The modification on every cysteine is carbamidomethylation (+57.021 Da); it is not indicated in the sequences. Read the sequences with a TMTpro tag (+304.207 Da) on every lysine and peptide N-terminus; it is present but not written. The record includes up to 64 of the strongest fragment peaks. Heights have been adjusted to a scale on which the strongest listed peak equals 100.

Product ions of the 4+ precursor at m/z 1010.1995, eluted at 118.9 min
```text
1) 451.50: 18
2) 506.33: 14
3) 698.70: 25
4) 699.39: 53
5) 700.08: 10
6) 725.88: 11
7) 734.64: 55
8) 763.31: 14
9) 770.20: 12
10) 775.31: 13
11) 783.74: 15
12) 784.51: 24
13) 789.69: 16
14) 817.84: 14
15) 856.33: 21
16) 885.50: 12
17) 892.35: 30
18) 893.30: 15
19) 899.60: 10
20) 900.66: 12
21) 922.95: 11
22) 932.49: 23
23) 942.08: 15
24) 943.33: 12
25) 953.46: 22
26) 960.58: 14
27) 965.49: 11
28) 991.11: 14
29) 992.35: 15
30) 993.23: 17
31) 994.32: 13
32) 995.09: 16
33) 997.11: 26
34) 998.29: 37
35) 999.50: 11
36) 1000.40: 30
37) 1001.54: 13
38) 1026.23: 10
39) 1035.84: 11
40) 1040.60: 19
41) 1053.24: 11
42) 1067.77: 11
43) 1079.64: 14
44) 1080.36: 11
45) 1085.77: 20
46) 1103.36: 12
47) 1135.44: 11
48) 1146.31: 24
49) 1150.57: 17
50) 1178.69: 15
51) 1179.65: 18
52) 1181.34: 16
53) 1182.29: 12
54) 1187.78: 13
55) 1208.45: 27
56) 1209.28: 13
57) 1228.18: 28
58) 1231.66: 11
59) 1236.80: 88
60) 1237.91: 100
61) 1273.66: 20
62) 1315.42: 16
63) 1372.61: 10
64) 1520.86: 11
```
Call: AEEEECENDGVGGSLLCSYGTPPDSPGNLLS[Phospho]FPR (40%); AEEEECENDGVGGSLLCSYGTPPDS[Phospho]PGNLLSFPR (30%); AEEEECENDGVGGSLLCSYGT[Phospho]PPDSPGNLLSFPR (10%)
The peaks do not settle the modification site.
Observed mass: 4036.769 Da
Explained peaks for the leading candidate: 699.39 y5; 734.64 b10^2+; 763.31 b4; 817.84 y15^2+; 885.50 y8-98; 892.35 b5; 893.30 b5 13C; 899.60 y16^2+; 943.33 y17^2+; 965.49 y8-18; 1079.64 y19^2+; 1080.36 y9; 1150.57 y10-17; 1179.65 y21^2+; 1181.34 b7; 1182.29 b7 13C; 1187.78 y23-98^2+; 1208.45 y22^2+; 1236.80 y23^2+; 1372.61 y26^2+

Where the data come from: Sample organism: Mus musculus. Sample conditions: strain: Collaborative Cross strains (mixed in multiplex); material: kidney; treatment: fasted 6 hours; extract: Fe-NTA phosphopeptide enrichment; multiplexed samples: male and female mice of 58 Collaborative Cross strains plus pooled reference. Enzyme used for proteolysis: trypsin. Fragmentation | CID. Fragment masses are of low resolution, good to about 0.5 m/z.